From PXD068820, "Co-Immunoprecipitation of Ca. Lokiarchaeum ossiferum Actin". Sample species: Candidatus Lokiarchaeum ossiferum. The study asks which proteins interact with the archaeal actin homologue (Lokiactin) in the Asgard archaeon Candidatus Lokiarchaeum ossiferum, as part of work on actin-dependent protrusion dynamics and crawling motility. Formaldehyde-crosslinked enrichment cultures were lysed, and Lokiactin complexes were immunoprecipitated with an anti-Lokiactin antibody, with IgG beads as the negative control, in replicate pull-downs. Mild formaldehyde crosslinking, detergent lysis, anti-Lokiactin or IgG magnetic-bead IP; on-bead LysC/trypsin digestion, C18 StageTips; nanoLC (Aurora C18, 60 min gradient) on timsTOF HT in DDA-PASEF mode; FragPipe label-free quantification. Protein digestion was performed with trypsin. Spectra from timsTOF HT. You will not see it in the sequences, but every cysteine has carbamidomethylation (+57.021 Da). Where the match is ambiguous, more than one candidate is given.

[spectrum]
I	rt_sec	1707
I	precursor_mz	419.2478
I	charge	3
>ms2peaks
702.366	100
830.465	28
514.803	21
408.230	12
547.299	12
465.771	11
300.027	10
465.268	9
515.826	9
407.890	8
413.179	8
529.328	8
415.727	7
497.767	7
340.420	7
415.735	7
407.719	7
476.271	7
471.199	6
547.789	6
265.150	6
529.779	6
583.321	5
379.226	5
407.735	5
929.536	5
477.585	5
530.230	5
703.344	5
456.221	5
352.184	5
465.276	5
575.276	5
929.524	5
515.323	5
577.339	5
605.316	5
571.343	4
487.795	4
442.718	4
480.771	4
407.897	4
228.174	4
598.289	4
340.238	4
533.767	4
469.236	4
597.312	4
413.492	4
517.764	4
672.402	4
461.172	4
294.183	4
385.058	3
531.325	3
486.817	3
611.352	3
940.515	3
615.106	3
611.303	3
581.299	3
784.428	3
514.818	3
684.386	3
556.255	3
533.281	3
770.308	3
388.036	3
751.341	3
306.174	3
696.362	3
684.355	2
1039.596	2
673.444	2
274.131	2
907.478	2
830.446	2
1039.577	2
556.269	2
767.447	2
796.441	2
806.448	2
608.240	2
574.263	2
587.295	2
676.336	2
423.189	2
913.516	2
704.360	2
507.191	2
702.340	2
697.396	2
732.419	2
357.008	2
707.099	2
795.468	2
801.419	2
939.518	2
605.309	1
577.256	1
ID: NIVVKPEEISK
Reliability: 0.99
Molecular formula: C56H98N14O18; Mass error: +2.6 ppm; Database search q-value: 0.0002; From protein: Small ribosomal subunit protein eS4 (rps4e, A0ABY6HV52); Residues: 150-160; Species: Candidatus Lokiarchaeum; Neutral mass: 1254.722 Da; Order not shown by the fragments: E8-K11
Peak assignments: 476.27 y4, 605.32 y5, 702.37 y6, 830.47 y7, 415.74 y7++, 929.54 y8, 465.27 y8++, 514.80 y9++, 571.34 y10++, 684.36 y6-H2O, 465.77 y8++ isotope